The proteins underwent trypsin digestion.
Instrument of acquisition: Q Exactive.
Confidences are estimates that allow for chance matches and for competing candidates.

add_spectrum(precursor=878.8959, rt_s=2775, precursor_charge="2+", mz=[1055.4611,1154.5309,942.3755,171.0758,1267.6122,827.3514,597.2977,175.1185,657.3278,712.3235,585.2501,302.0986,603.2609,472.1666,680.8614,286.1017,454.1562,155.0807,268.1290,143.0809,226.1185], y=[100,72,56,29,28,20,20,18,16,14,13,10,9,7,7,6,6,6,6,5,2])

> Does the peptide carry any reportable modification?
No, nothing to report.

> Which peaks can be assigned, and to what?
y1 175.1185 | y5 597.2977 | y6 712.3235 | y7 827.3514 | y8 942.3755 | y9 1055.4611 | y10 1154.5309 | y11 1267.6122 | b3 302.0986 | b6 603.2609 | b5-H2O 472.1666 | b6-H2O 585.2501

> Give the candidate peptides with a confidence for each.
ADDSTLVLDDDYASTR
Reliability: confident
Also possible: none in contention

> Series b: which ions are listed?
b3 and b6.

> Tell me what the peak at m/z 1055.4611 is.
m/z: 1055.4611 | Ion: y9 | Description: the last 9 residues (LDDDYASTR), charge 1+

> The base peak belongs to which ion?
Assignment for m/z 1055.4611: y9, i.e. the last 9 residues (LDDDYASTR), charge 1+.

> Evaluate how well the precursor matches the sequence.
Expected m/z 878.8972; deviation -1.5 ppm.